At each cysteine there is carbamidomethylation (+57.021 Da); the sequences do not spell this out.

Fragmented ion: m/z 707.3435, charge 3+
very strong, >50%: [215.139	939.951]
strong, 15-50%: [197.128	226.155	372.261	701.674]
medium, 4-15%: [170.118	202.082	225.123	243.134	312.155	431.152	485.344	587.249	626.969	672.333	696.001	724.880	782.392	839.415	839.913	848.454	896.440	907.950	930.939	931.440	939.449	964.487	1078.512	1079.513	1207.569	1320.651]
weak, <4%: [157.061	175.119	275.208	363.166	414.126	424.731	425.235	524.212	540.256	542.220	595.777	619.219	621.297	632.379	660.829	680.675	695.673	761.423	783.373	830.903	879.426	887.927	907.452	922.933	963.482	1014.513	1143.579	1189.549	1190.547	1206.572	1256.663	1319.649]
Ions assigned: int(SN) (202.082) | a2 (215.139) | b2-H2O (225.123) | int(PK) (226.155) | b2 (243.134) | y2 (275.208) | b3-H2O (312.155) | y3 (372.261) | y7^2+ (424.731) | y7^2+ 13C (425.235) | int(SNND) (431.152) | y4 (485.344) | y5 (632.379) | precursor-NH3^3+ (701.674) | y6 (761.423) | y7 (848.454) | b8-H2O (896.440) | y16-CH4SO^2+ (907.452) | y16-NH3^2+ (930.939) | y16-NH3^2+ 13C (931.440) | y16^2+ (939.449) | y8 (963.482) | y9-CH4SO (1014.513) | y9 (1078.512) | y10-NH3 (1189.549) | y10-NH3 13C (1190.547) | y10 (1206.572) | y11 (1319.649)
Peptide call: EISNNDKLQDDSEM[+15.9949]LPKK (very strong)
Formula: C87H146N24O35S | Intensity explained: 56% | Cleavages seen: 11 of 17 | From protein: Nibrin (NBN, O60934) | Position in protein: 636-653 | Precursor neutral mass: 2119.009 Da

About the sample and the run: The sample was prepared from Homo sapiens. Conditions of this sample: material: purified recombinant MRN complex with ATM and DNA; strain: Expi293F (expression host); treatment: BS3 crosslinking with 80 bp dsDNA, ATP and ATM; extract: in-gel trypsin digest. Digestion of the proteins employed trypsin. The spectra were recorded on Orbitrap Exploris 480. Multiply charged fragments may be listed at their singly charged m/z, since the data were charge-deconvoluted.